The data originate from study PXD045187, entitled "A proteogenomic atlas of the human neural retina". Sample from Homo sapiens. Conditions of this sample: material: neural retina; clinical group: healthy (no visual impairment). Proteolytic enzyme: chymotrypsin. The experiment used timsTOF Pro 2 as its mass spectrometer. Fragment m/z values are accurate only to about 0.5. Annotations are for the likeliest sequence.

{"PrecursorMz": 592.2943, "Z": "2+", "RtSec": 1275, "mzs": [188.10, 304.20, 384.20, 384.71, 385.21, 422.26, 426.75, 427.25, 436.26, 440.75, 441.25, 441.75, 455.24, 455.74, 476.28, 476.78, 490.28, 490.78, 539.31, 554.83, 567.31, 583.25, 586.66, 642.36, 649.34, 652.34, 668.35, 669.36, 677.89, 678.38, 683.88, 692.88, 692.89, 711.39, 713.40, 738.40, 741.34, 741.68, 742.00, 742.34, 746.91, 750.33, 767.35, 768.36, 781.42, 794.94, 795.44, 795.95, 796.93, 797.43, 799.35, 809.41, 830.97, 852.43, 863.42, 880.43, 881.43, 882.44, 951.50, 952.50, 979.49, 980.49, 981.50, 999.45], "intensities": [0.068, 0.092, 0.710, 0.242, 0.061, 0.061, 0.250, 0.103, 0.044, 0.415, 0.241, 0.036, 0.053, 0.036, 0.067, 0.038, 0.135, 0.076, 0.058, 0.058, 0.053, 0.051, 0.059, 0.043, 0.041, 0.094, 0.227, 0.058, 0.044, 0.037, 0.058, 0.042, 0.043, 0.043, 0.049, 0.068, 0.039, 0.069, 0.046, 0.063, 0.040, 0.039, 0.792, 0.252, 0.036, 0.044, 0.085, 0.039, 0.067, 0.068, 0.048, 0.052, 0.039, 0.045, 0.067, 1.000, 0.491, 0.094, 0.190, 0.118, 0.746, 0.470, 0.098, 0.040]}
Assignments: {"y2": 304.20, "b6^2": 384.20, "b3": 422.26, "b7^2": 440.75, "b8^2": 490.28, "prec-H2O^2": 583.25, "b5": 652.34, "b6-NH3": 750.33, "b6": 767.35, "b6 M+1": 768.36, "a7": 852.43, "b7-NH3": 863.42, "b7": 880.43, "b7 M+1": 881.43, "a8": 951.50, "b8": 979.49, "b8 M+1": 980.49}
Best hit: RHQTEDLVW
P(correct): 0.98
Not ruled out: none found
Modifications: none | Molecular formula: C52H78N16O16 | Theoretical neutral mass: 1182.5782 Da | Precursor error: -3.5 ppm | Backbone bonds with an ion: 5 of 8 | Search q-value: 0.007 | Observed mass: 1182.574 Da | Order taken from the database: R1-Q3, T4-E5